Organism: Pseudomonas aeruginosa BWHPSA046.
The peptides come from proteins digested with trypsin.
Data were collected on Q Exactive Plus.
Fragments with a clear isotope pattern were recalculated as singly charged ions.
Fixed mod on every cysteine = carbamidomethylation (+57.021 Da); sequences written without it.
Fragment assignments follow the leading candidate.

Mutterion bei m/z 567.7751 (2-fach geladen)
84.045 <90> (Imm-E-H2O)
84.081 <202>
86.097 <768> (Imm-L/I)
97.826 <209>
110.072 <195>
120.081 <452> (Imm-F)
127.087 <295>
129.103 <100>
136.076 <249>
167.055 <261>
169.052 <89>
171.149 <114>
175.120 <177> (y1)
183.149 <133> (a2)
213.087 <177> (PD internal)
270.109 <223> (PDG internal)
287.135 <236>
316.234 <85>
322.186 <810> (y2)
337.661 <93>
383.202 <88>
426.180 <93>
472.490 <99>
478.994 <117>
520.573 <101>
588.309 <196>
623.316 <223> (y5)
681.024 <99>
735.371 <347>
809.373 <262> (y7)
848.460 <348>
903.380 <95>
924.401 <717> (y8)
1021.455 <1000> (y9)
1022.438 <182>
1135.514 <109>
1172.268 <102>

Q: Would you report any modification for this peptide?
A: No, nothing to report.

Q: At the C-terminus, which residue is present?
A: Arginine (R)

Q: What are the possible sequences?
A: LPDGESVDFR
Posterior probability: 99%

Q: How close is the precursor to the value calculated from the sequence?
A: +0.3 ppm, based on a calculated m/z of 567.7749.